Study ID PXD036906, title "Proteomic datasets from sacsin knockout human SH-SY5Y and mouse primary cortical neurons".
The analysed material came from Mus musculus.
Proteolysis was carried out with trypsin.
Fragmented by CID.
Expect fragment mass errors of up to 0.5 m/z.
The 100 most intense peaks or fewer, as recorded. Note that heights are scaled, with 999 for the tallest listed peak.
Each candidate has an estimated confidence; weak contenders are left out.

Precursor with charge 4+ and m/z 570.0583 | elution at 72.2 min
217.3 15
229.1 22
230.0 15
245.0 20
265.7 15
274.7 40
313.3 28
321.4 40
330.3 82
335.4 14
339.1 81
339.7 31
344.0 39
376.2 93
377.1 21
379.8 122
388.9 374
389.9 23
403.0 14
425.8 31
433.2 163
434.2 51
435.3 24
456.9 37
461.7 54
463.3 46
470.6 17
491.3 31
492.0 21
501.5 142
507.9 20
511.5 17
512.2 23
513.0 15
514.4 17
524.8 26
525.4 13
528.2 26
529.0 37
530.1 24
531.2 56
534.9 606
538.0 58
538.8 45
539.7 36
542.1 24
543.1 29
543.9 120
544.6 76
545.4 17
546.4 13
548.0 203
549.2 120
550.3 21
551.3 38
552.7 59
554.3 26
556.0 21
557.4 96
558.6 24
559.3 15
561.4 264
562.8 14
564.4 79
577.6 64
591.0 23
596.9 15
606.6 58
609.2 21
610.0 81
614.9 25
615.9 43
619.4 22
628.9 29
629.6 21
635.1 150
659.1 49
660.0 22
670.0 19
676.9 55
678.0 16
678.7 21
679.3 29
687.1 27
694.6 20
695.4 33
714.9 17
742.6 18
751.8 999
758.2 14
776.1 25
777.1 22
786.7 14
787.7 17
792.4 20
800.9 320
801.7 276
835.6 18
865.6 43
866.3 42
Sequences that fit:
1. (tmt)-EGATVYATGTHALVEDGK(tmt) (prob. 99%)
Mods: a TMT 6/10/11-plex tag on the N-terminus and a TMT 6/10/11-plex tag on K18; Calculated monoisotopic mass: 2276.2054 Da; Precursor error: -0.6 ppm; Cleavages seen: 5 of 17; Measured neutral mass: 2276.204 Da; Residues whose order the peaks leave open: E1-L13
Assignments:
| m/z | ion |
|---|---|
| 339.1 | y4++ |
| 376.2 | y1 |
| 377.1 | y1 M+1 |
| 388.9 | y5++ |
| 433.2 | y2 |
| 434.2 | y2 M+1 |
| 548.0 | y3 |
| 751.8 | b13++ |
| 800.9 | b14++ |